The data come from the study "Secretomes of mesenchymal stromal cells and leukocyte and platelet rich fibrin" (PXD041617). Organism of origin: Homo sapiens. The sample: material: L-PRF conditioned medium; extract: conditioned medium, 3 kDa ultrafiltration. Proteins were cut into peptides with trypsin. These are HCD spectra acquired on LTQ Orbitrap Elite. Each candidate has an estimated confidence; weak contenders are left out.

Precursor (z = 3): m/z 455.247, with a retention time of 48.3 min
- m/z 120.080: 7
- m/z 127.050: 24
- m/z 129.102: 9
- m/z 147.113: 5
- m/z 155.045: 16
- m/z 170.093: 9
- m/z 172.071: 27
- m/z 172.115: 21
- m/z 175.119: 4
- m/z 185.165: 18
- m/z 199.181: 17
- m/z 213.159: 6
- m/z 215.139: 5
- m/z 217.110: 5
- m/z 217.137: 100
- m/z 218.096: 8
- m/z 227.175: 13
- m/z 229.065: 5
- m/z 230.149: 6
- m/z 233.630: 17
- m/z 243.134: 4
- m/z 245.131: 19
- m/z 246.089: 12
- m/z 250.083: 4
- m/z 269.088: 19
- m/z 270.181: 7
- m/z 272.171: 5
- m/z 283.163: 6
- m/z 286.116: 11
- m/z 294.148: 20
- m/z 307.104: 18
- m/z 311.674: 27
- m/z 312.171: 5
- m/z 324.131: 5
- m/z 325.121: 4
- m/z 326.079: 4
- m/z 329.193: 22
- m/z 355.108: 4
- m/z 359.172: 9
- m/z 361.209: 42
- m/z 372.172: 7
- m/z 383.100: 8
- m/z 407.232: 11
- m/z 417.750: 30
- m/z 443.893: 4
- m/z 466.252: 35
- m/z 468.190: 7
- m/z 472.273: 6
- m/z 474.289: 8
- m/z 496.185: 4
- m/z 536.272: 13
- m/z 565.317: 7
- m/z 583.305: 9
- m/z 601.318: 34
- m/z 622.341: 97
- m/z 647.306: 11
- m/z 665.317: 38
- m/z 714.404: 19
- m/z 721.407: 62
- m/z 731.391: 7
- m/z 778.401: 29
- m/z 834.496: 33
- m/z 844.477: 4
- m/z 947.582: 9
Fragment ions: 175.119 y1 +R; 272.171 y2 +P; 329.193 y3 +G; 466.252 y4 +H; 233.630 y4++; 565.317 y5 +V; 283.163 y5++; 622.341 y6 +G; 311.674 y6++; 721.407 y7 +V; 361.209 y7++; 834.496 y8 +L; 417.750 y8++; 947.582 y9 +L; 474.289 y9++; 172.071 b2 +GN; 286.116 b3 +N; 155.045 b2-NH3; 269.088 b3-NH3; 185.165 int. LV-CO; 199.181 int. LL-CO; 213.159 int. LV; 217.137 int. ML-CO; 218.096 int. NM-CO; 227.175 int. LL; 245.131 int. ML; 246.089 int. NM; 270.181 int. LVG; 359.172 int. NML
Top candidate: GNNMLLVGVHGPR
Reliability: firm
Molecular formula: C58H98N20O16S
Explained intensity: 65%
Cleavages seen: 11 of 12
Source protein: Filamin-A (FLNA, P21333)
Protein's organism: Homo sapiens
Neutral mass: 1362.719 Da
Specificity: one end was not made by the enzyme